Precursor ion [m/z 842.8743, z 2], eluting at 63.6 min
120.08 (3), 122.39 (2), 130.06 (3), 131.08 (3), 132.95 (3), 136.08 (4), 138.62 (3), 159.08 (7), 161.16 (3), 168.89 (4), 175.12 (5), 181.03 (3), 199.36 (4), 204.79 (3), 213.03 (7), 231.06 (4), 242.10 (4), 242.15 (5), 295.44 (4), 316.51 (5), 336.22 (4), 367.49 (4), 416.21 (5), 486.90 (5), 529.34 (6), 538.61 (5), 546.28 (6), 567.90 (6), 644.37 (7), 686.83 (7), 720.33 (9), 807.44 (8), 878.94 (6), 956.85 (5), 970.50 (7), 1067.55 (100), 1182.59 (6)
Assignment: SADDNDPYYDQLIR
Certainty: confident, 99%
Modifications: none
Calculated mass: 1683.7376 Da
Mass error: -2.1 ppm
Share of listed intensity explained: 59%
Cleavages seen: 8 of 13
Protein: Uncharacterized protein (THSYN_17295, A0A2K8UAC7)
Protein's organism: Candidatus Thiodictyon
Precursor neutral mass: 1683.734 Da
Peak identities: 131.08 [a2], 136.08 [imm Y], 159.08 [b2], 175.12 [y1], 231.06 [int DD], 242.15 [int QL], 529.34 [y4], 644.37 [y5], 807.44 [y6], 970.50 [y7], 1067.55 [y8], 1182.59 [y9]

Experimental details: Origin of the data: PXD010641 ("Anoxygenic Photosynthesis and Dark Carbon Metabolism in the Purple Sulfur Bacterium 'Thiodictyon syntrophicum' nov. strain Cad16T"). Sample from Candidatus Thiodictyon syntrophicum str. Cad16. Sample conditions: strain: Cad16T; genome: GCA_002813775.1; material: cells from in situ dialysis bag culture; medium: autotrophic Pfennig's medium II; setting: Lake Cadagno chemocline, in situ. Enzymatic digestion was performed using trypsin. The fragmentation method was HCD, and the measurements were made on Q Exactive.